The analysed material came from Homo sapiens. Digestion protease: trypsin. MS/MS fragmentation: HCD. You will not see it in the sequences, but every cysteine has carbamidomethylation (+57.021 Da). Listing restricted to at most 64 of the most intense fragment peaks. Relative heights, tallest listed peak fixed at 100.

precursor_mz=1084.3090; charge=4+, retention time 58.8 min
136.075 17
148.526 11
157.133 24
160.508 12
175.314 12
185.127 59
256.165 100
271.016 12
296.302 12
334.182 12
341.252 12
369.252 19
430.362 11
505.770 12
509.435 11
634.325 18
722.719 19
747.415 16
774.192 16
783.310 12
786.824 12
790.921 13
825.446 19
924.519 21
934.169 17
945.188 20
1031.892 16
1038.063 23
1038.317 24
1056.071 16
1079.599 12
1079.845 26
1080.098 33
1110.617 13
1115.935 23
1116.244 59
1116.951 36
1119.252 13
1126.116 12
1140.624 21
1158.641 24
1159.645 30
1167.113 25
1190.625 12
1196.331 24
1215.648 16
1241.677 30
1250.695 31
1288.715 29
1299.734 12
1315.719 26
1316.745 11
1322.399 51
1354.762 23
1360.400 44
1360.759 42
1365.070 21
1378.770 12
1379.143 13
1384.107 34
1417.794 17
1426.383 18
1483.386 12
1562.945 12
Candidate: LAALTNYLQ(deam)PQLDWQARGRGELVTHFLTTDVDSLSYLK (confidence 0.15); alternatively LAALTNYLQPQ(deam)LDWQARGRGELVTHFLTTDVDSLSYLK (confidence 0.15); alternatively LAALTNYLQPQLDWQ(deam)ARGRGELVTHFLTTDVDSLSYLK (confidence 0.15); alternatively LAALTNYLQPQLDWQARGRGELVTHFLTTDVDSLSYLK as its M+1 isotope (confidence 0.15)
Observed mass: 4333.207 Da
Fragment assignments (first sequence):
immonium Y: 136.075
a2: 157.133
b2: 185.127
b3: 256.165
b4: 369.252
b7: 747.415
y7: 825.446
y8: 924.519
b25^3: 945.188
b27^3: 1031.892
parent-18^4: 1079.845
parent-18^4 13C: 1080.098
y29^3: 1115.935
y21-18^2: 1167.113
y35^3: 1360.400